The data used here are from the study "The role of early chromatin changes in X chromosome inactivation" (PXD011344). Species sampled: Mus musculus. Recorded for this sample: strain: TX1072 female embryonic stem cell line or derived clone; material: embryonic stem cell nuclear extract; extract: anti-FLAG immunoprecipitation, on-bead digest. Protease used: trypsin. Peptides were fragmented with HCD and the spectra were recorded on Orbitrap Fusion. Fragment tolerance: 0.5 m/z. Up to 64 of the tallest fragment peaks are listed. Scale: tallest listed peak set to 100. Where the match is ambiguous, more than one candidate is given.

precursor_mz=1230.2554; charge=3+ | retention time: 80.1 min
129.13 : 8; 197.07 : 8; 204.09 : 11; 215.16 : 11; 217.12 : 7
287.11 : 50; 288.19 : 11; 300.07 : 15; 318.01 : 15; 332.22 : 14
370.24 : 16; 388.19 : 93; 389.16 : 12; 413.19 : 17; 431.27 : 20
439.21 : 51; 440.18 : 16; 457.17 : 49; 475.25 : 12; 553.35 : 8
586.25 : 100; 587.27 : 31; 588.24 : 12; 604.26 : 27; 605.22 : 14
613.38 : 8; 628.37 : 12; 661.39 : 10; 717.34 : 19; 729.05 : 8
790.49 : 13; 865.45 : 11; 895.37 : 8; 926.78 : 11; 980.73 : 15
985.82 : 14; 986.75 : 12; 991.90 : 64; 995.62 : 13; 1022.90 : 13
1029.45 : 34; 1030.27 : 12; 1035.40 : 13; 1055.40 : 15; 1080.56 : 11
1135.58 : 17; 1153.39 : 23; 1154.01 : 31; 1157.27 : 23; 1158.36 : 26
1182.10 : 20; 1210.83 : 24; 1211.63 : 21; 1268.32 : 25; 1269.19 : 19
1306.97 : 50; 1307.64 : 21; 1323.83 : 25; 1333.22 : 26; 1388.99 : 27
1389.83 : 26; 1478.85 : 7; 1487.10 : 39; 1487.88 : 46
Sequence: (ac)-MITSELPVLQDSTNETTAHSDAGSELEETEVKGK (0.90)
Modified residues: acetylation on the N-terminus
Monoisotopic mass: 3687.7309 Da
Matched intensity: 53%
From protein: Cohesin subunit SA-1 (Stag1, Q9D3E6)
Location: 1-34
Observed mass: 3687.744 Da
Order not fixed by the main ion series: M1-I2, P7-V8, L9-Q10, S12-D21, A22-E27, T29-E30, G33-K34
Annotation: {"129.13": "y1-H2O", "204.09": "y2", "287.11": "b2", "332.22": "y3", "370.24": "b3-H2O", "388.19": "b3", "389.16": "b3 iso1", "413.19": "y4-H2O", "431.27": "y4", "457.17": "b4-H2O or b8 2+", "475.25": "b4", "586.25": "b5-H2O", "587.27": "b5-H2O iso1", "604.26": "b5", "605.22": "b5 iso1", "661.39": "y6", "717.34": "b6", "790.49": "y7", "895.37": "b8-H2O", "991.90": "y28 3+", "1029.45": "y29 3+", "1157.27": "b21 2+", "1210.83": "y23 2+", "1268.32": "y24 2+", "1388.99": "y26 2+", "1487.10": "y28 2+"}